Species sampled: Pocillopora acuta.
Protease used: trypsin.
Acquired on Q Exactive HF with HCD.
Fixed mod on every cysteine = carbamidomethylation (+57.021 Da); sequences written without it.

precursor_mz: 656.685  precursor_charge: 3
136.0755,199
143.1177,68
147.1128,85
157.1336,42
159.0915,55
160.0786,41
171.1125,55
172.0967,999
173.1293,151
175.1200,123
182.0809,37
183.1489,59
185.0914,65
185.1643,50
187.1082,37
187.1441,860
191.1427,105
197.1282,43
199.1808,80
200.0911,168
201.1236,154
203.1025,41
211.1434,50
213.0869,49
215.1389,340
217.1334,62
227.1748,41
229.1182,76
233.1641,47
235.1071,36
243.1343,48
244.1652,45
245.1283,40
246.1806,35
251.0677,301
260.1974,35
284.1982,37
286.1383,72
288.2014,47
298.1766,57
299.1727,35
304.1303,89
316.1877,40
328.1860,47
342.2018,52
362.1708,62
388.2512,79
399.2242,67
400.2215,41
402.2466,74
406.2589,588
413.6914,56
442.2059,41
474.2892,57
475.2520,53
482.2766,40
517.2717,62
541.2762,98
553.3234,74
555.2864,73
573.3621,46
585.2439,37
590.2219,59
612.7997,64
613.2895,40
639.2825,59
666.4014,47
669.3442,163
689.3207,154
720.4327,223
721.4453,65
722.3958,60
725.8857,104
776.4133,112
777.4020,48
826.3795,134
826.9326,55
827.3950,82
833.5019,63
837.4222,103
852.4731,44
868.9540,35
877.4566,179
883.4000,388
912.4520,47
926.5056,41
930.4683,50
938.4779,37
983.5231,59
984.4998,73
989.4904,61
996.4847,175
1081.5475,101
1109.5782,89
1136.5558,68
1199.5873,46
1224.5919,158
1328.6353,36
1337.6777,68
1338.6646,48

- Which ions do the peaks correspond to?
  {"175.1200": "y1", "288.2014": "y2", "402.2466": "y3", "517.2717": "y4", "689.3207": "y6", "826.3795": "y7", "413.6914": "y7++", "883.4000": "y8", "442.2059": "y8++", "996.4847": "y9", "1109.5782": "y10", "555.2864": "y10++", "1224.5919": "y11", "612.7997": "y11++", "1337.6777": "y12", "669.3442": "y12++", "725.8857": "y13++", "776.4133": "y14++", "826.9326": "y15++", "877.4566": "y16++", "215.1389": "b2", "316.1877": "b3", "868.9540": "y16-NH3++", "197.1282": "b2-H2O", "298.1766": "b3-H2O", "399.2242": "b4-H2O", "187.1441": "a2", "284.1982": "internal-LLG", "342.2018": "internal-LLD"}

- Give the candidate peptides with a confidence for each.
  TLTTTLLDLLGHGDDNIR
Assignment confidence: very high
Other candidates: none

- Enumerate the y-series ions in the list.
  y1, y2, y3, y4, y6, y7, y8, y9, y10, y11, y12, y13, y14, y15 and y16.

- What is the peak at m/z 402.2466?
  At m/z 402.2466: y3, corresponding to the last 3 residues (NIR), charge 1+.

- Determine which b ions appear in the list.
  b2 and b3.